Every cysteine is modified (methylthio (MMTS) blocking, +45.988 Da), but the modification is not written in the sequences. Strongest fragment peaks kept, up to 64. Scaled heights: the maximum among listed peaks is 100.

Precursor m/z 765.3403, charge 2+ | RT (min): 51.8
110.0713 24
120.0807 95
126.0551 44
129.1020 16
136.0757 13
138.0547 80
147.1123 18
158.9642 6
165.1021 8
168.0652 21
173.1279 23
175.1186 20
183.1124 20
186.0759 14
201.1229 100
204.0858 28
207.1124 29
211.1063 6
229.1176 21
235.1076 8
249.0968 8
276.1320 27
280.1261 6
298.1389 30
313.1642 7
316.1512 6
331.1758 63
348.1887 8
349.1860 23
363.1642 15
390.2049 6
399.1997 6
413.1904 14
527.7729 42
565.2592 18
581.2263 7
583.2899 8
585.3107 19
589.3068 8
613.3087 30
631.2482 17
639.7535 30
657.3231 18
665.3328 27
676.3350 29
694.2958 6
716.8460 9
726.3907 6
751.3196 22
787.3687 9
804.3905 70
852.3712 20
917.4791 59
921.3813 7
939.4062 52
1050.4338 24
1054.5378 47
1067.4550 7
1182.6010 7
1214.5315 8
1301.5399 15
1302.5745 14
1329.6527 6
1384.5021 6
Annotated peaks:
mz,ion
147.1123,y1
349.1860,y2
565.2592,y4
694.2958,y5
751.3196,y6
852.3712,y7
939.4062,y8
1067.4550,y9
1214.5315,y10
1301.5399,y11
229.1176,b2
316.1512,b3
129.1020,y1-H2O
331.1758,y2-H2O
921.3813,y8-H2O
1050.4338,y9-NH3
211.1063,b2-H2O
298.1389,b3-H2O
201.1229,a2
363.1642,internal-SFQ
120.0807,F immonium
Match: EVSFQSTGESEW[Oxidation]K, probability 90%
Molecular formula: C66H96N16O26
Precursor mass error: -1.4 ppm
Cleavages seen: 10 of 12
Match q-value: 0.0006
From protein: Complement component 1 Q subcomponent-binding protein, mitochondrial (C1QBP, Q07021)
Location: 208-220
Taxon: Homo sapiens
Observed mass: 1528.666 Da
Residues whose order the peaks leave open: E1-V2, S10-E11

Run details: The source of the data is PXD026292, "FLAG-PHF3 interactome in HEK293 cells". Organism: Homo sapiens. The study identifies PHF3 as a reader of the phosphorylated RNA polymerase II C-terminal domain and a regulator of transcription and mRNA stability. This dataset maps the PHF3 interactome: FLAG-tagged PHF3 was transiently expressed in HEK293T cells and immunoprecipitated with anti-FLAG beads, with empty-vector immunoprecipitations as controls, across several independent experiments. Anti-FLAG M2 immunoprecipitation from transfected HEK293T lysates, glycine elution, reduction/alkylation, trypsin digest, C18 StageTip desalting; nanoLC (PepMap C18, 120 min gradient) on Q Exactive, data-dependent top-12 MS/MS. The sample: strain: HEK293T; material: cells (anti-FLAG immunoprecipitate); treatment: empty vector control; time: 48 h after transfection; extract: glycine eluate, trypsin digest. Protease: trypsin. Acquired on Q Exactive with HCD.